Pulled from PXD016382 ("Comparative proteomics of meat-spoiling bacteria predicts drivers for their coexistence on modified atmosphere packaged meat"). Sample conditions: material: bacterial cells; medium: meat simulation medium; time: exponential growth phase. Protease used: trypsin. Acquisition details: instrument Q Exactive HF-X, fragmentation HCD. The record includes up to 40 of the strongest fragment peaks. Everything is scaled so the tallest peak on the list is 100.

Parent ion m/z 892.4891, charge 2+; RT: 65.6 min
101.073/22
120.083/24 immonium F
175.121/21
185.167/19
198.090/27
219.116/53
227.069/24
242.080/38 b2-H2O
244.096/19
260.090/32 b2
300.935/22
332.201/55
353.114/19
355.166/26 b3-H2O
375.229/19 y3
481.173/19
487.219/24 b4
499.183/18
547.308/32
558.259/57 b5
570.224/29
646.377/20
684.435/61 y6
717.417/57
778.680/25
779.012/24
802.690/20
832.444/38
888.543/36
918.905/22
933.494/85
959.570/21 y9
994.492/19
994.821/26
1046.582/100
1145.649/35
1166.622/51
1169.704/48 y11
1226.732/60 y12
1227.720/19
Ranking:
* (+57.02)-DSLNAGPLAGFPLVDLK (prob. 30%)
* D(+57.02)SLNAGPLAGFPLVDLK (prob. 5%)
The doubt is over which residue is modified.
Precursor neutral mass: 1782.964 Da